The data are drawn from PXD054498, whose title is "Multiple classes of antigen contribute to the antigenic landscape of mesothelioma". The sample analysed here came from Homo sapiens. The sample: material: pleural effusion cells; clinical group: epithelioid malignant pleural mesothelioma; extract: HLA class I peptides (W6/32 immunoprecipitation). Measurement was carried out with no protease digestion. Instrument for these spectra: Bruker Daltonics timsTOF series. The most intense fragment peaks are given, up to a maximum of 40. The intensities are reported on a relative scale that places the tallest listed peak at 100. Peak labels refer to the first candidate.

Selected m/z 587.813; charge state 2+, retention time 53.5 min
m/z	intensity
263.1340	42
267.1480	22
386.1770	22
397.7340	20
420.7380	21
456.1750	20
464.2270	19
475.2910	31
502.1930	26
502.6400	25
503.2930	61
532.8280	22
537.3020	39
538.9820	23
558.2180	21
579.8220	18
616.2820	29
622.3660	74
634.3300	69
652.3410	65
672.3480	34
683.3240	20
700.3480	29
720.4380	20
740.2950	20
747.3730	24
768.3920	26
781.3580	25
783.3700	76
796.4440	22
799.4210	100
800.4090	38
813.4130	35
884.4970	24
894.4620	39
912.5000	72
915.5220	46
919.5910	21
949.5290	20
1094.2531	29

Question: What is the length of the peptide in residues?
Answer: Length: 9 residues.

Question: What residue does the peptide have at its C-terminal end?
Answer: Residue: phenylalanine (F).

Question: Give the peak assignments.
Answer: 263.1340 = b2 | 652.3410 = b5 | 799.4210 = b6 | 912.5000 = b7 | 634.3300 = b5-H2O | 894.4620 = b7-H2O | 884.4970 = a7 | 503.2930 = int KNFI

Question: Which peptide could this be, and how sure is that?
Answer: VYFKNFIPF
Assignment confidence: 0.99

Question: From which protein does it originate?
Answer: Retinoblastoma-associated protein (RB1, P06400), residues 291 to 299.

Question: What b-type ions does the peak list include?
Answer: b2, b5, b6 and b7.

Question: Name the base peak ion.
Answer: The ion b6 accounts for m/z 799.4210: the first 6 residues (VYFKNF), charge 1+.

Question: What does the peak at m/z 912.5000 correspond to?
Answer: It is b7 at m/z 912.5000: the first 7 residues (VYFKNFI), charge 1+.